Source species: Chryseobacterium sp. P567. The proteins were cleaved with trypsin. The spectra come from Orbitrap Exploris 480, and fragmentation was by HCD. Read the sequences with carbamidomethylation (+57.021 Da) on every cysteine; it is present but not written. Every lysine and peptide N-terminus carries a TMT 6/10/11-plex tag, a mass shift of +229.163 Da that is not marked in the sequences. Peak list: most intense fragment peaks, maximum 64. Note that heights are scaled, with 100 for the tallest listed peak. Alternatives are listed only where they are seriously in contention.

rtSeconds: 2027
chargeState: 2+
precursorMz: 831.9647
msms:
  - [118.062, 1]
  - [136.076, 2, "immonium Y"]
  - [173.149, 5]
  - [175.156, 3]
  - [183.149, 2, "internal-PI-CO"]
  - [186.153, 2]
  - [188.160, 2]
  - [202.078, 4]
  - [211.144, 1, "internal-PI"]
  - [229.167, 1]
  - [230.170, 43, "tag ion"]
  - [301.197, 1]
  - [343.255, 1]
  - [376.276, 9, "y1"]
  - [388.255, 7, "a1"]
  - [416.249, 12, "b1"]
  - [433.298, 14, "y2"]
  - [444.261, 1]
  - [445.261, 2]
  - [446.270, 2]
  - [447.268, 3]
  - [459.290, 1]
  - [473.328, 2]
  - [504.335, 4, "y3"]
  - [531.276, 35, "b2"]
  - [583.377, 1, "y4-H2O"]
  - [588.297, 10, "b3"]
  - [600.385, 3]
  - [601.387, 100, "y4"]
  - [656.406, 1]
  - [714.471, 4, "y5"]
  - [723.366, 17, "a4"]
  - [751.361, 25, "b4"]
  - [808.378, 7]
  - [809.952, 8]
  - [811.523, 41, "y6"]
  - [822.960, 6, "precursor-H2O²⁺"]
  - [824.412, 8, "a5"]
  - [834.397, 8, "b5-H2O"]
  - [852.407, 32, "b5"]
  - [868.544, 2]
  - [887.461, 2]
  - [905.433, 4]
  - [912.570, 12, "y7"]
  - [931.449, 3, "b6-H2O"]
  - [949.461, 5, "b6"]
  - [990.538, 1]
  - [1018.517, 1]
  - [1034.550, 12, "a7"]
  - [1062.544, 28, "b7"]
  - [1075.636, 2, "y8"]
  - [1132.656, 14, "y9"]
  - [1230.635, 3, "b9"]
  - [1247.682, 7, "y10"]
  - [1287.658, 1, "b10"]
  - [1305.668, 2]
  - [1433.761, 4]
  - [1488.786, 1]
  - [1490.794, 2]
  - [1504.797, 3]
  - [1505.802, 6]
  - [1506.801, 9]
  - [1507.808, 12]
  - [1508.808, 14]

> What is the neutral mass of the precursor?
Taking the proton mass 1.00728 off the m/z and then multiplying by 2 gives 1661.915 Da.

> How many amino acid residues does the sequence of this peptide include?
It has 11 residues.

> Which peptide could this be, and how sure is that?
1. WDGYTPIPAGK (very strong)

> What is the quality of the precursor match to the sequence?
Calculated m/z 831.9664 implies an error of -2.1 ppm.